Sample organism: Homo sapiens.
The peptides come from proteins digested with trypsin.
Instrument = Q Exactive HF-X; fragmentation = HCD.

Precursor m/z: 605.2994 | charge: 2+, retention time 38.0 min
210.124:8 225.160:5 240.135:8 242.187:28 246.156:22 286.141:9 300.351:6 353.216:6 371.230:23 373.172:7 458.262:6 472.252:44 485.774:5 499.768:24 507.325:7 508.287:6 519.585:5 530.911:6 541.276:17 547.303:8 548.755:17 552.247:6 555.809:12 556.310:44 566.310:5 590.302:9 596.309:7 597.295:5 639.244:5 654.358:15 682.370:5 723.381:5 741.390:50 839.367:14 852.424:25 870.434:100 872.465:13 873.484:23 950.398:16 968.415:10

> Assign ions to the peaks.
b2-NH3 = 225.160, b2 = 242.187, y2 = 246.156, b3-H2O = 353.216, b3 = 371.230, b4 = 458.262, y4 = 472.252, y9-H3PO4 2+ = 499.768, y5-H3PO4 = 541.276, y9 2+ = 548.755, precursor-H3PO4 2+ = 556.310, y6-H3PO4 = 654.358, y7-H3PO4 = 741.390, y7 = 839.367, y8-H3PO4 = 870.434, y8-H2O = 950.398, y8 = 968.415

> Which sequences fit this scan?
LKESIS[Phospho]PEAR [very strong, 99%]

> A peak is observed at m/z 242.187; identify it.
The signal at m/z 242.187 corresponds to b2, namely the first 2 residues (LK), charge 1+.

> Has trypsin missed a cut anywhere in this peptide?
Yes, 1: after K2.

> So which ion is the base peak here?
The peak at m/z 870.434 is assigned to y8-H3PO4, which represents the last 8 residues (ESISPEAR), charge 1+ after loss of phosphoric acid.